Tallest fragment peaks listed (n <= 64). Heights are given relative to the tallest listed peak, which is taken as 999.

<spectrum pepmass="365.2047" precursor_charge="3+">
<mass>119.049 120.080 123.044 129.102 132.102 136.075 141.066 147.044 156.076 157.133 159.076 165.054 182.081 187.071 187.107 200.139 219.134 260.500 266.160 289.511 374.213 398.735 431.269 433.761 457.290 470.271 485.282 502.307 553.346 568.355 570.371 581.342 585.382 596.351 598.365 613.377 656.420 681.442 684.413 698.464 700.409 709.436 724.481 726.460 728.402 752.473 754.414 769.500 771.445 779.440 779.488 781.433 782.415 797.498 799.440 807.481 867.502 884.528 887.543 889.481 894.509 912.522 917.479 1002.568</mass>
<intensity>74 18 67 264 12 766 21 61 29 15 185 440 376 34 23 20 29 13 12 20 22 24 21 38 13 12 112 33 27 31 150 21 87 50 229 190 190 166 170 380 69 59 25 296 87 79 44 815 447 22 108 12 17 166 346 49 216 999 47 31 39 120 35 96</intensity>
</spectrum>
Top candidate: KARKEIADY (99%)
PTMs: none
Molecular formula: C48H80N14O15
Mass error: -0.4 ppm
Intensity explained: 53%
Cleavages seen: 5 of 8
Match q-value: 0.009
Source protein: IST1 homolog (IST1, P53990)
Residues whose order the peaks leave open: K1-A2, R3-E5
Assignments:
- 136.075: Imm-Y
- 182.081: y1
- 200.139: b2
- 485.282: internal-ARKE
- 585.382: a5
- 596.351: b5-NH3
- 613.377: b5
- 698.464: a6
- 709.436: b6-NH3
- 726.460: b6
- 769.500: a7
- 779.488: b7-H2O
- 797.498: b7
- 884.528: a8
- 894.509: b8-H2O
- 912.522: b8

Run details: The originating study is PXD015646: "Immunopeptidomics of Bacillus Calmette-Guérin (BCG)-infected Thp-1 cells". Experimental condition: organism: Homo sapiens infected with Mycobacterium bovis BCG; strain: THP-1; material: macrophage-like cells (PMA-differentiated); treatment: infection with BCG-GFP; extract: HLA class I-bound peptides (W6/32 immunoprecipitation); fraction: pooled even HPLC fractions. Which protease was used? None; the peptides were measured undigested. MS instrument: Orbitrap Fusion Lumos.